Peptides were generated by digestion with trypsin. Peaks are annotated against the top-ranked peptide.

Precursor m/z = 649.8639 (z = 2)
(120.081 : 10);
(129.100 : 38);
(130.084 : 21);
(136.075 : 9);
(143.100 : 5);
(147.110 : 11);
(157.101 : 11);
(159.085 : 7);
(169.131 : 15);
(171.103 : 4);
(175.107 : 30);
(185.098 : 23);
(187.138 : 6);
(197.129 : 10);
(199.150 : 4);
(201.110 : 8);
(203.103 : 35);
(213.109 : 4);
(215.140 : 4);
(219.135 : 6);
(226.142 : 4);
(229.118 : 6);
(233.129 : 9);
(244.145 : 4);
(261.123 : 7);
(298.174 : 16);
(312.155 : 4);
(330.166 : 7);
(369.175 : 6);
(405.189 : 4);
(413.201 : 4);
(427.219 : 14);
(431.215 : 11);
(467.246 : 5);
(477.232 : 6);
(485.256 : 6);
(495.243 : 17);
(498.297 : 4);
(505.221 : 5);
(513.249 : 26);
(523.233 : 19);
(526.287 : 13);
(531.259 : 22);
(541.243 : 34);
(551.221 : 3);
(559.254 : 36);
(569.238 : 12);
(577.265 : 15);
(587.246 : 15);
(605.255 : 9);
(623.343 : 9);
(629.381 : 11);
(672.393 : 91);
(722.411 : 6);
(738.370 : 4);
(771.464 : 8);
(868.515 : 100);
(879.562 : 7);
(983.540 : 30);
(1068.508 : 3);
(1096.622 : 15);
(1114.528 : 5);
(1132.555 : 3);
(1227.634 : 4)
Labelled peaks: 147.110: y1 +K, 672.393: y6, 771.464: y7 +V, 868.515: y8 +P, 983.540: y9 +D, 1096.622: y10 +L, 203.103: b2 +TT, 431.215: b4 +LD, 130.084: y1-17, 298.174: b3-18, 413.201: b4-18, 175.107: a2, 197.129: internal PV, 215.140: internal TL, 229.118: internal LD, 312.155: internal DPV, 330.166: internal TLD, 427.219: internal TLDP, 526.287: internal PSELV, 623.343: internal PVPSEL
Top hit: TTLDPVPSELVK
Confidence: 99%
Modifications: none | Chemical formula: C58H99N13O20 | Calculated mass: 1297.7129 Da | Bonds covered: 6 of 11 | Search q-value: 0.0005 | Observed mass: 1297.713 Da | Stretches of unproven order: P7-V11